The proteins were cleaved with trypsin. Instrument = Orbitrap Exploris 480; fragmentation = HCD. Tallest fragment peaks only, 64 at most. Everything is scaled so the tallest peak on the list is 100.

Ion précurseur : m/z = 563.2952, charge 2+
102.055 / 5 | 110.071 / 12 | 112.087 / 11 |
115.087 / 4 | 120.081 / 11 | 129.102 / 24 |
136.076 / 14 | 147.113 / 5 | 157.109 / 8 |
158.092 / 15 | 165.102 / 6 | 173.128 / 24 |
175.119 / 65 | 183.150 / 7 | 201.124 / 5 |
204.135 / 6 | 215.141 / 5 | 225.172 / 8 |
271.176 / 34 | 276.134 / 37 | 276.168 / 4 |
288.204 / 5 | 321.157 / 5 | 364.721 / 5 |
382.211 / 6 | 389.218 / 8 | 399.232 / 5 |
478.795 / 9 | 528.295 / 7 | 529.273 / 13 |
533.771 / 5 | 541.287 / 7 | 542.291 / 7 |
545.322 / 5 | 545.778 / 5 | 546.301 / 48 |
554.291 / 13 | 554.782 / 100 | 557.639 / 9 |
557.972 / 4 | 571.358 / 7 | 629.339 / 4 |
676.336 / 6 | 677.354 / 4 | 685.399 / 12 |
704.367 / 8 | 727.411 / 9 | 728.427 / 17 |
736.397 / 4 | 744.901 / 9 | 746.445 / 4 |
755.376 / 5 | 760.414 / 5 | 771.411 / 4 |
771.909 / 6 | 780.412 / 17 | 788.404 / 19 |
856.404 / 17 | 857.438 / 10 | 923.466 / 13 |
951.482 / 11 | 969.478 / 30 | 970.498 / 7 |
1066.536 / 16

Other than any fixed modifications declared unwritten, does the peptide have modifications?
The answer is no.

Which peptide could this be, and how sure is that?
RLTSINCYR
Conf.: near certain

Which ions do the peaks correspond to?
112.09 = immonium R-17, 136.08 = immonium Y, 157.11 = y1-18, 158.09 = y1-17, 175.12 = y1, 321.16 = y2-17, 554.29 = precursor-18^2, 554.78 = precursor-17^2, 571.36 = b5, 685.40 = b6, 760.41 = a7, 788.40 = b7, 856.40 = y7, 951.48 = b8, 969.48 = y8

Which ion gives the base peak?
At m/z 554.782 the ion is precursor-17^2, which denotes the whole peptide after loss of ammonia.